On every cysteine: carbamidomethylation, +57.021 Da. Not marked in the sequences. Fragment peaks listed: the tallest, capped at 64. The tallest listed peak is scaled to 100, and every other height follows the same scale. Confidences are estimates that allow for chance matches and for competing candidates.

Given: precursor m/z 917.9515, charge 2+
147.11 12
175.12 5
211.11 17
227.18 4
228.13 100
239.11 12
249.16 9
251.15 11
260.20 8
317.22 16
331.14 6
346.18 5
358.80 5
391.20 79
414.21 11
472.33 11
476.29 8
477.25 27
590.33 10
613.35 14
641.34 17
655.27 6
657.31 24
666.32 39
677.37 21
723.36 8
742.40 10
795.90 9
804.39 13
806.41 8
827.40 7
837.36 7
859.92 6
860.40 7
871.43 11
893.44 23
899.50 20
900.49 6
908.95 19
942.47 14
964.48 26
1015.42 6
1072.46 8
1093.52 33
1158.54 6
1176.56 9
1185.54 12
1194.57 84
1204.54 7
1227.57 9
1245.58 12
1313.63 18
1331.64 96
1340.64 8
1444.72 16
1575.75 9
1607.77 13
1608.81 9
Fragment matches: 147.11 [y1]; 260.20 [y2]; 317.22 [y3]; 477.25 [y4]; 590.33 [y5]; 677.37 [y6]; 806.41 [y7]; 893.44 [y8]; 964.48 [y9]; 1093.52 [y10]; 1194.57 [y11]; 1331.64 [y12]; 666.32 [y12 2+]; 1444.72 [y13]; 1607.77 [y14]; 804.39 [y14 2+]; 228.13 [b2]; 391.20 [b3]; 641.34 [b5]; 871.43 [b7]; 942.47 [b8]; 1158.54 [b10]; 1245.58 [b11]; 1176.56 [y11-H2O]; 1313.63 [y12-H2O]; 657.31 [y12-H2O 2+]; 859.92 [y15-NH3 2+]; 211.11 [b2-NH3]; 1227.57 [b11-H2O]; 613.35 [a5]; 908.95 [precursor-H2O 2+]; 239.11 [HT internal]; 251.15 [IH internal]; 331.14 [LCG internal]; 414.21 [YIH internal]
Proposed peptide: VQYIHTEASESLCGLK [0.99]
Modified residues: only the fixed ones | Chemical formula: C79H127N21O27S | Calculated mass: 1833.8931 Da | Precursor mass error: -2.5 ppm | Intensity explained: 82% | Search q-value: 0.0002 | Protein: Metalloproteinase inhibitor 3 (TIMP3, P35625) | Precursor neutral mass: 1833.888 Da | Peptide ends: one end was not made by the enzyme | Residues whose order the peaks leave open: V1-Q2

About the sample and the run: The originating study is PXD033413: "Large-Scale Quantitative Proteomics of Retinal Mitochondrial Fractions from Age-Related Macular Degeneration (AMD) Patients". Sampled organism(s): Homo sapiens. Sample details: material: retinal pigment epithelium, organelle-enriched fraction; clinical group: early AMD (Minnesota Grading System stage 2). Protein cleavage by trypsin. Measured on Orbitrap Fusion Lumos.